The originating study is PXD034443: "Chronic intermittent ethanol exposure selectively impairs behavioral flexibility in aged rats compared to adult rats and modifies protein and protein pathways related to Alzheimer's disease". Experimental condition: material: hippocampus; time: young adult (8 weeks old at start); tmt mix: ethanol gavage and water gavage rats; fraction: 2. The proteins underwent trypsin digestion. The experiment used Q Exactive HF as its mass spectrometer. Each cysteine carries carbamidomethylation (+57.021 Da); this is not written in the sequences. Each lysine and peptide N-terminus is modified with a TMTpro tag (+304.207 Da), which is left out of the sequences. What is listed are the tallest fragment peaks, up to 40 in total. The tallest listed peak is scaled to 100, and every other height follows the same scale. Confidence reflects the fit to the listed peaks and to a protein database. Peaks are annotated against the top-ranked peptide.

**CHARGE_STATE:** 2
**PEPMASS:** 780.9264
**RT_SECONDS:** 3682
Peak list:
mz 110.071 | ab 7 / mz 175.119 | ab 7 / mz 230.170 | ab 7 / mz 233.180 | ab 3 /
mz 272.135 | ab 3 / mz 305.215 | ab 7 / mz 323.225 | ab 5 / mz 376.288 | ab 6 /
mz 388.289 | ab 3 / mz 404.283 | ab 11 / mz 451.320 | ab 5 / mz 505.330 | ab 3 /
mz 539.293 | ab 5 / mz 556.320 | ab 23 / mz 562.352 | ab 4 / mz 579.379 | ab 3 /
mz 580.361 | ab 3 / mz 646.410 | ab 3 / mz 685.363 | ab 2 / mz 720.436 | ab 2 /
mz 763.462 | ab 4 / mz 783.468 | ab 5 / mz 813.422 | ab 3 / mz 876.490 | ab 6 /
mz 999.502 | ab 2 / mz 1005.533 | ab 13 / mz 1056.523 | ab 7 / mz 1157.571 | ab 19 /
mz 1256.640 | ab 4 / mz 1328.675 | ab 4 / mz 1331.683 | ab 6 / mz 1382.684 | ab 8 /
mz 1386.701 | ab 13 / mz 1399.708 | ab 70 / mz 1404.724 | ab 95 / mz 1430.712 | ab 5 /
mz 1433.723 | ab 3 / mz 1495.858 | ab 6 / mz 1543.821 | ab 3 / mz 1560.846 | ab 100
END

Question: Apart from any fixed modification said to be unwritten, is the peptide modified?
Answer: No modifications to list.

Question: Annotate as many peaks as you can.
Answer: precursor at 1560.846, y5 at 556.320, y10 at 1157.571, b6 at 1005.533, b1 at 404.283, tag ion at 305.215, y1 at 175.119, y9 at 1056.523, b5 at 876.490, a1 at 376.288, y5-17 at 539.293, b3 at 562.352, b2 at 505.330, y7 at 813.422, y2-17 at 272.135, y6 at 685.363, y8 at 999.502

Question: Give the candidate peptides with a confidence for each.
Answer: VTGWQEPAVNR
Assignment confidence: confident